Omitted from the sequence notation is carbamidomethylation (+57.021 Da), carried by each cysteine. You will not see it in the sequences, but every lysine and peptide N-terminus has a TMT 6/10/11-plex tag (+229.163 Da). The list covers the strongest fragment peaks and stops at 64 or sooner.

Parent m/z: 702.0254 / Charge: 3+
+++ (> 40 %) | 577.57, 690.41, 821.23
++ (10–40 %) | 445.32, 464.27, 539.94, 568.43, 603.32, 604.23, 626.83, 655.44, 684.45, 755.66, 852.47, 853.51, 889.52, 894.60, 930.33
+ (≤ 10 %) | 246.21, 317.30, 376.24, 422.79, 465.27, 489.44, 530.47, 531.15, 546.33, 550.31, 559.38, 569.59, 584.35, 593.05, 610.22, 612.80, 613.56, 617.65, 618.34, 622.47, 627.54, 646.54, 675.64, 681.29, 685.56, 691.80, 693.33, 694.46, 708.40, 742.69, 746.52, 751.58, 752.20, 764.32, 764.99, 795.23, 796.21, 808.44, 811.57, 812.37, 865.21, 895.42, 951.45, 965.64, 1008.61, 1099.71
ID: DEEPPPTTGVGSMLFAAR
Reliability: secure, 99%
Alternatives: n/a
Elemental formula: C89[13C]4H147N22[15N]O30S
Calculated monoisotopic mass: 2103.0509 Da
Error: +1.6 ppm
Share of listed intensity explained: 65%
Backbone bonds with an ion: 10 of 17
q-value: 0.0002
From protein: Pollen coat oleosin-glycine rich protein (PAPYR_2885, A0ABQ8USG3)
Assigned peaks: y2 = 246.21, y3 = 317.30, y4 = 464.27, y6 = 708.40, y7 = 795.23, y8 = 852.47, y9 = 951.45, y10 = 1008.61, y15++ = 751.58, b3 = 603.32, b10++ = 626.83, b11++ = 655.44, b14++ = 821.23, b16++ = 930.33, b17++ = 965.64, y5-H2O = 559.38, y6-H2O = 690.41, b9-H2O++ = 568.43, b13-H2O++ = 755.66, b9++ or y5 = 577.57, b15++ or b6 = 894.60, y4 13C = 465.27, b3 13C = 604.23, y7 13C = 796.21, y8 13C = 853.51

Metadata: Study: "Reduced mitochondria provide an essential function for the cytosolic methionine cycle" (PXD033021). Organism(s): Paratrimastix pyriformis. Experimental condition: material: cells; tmt channels: differential centrifugation subcellular fractions (LOPIT). Proteolysis: trypsin. MS/MS on Orbitrap Fusion, fragmentation by CID. Expect fragment mass errors of up to 0.5 m/z.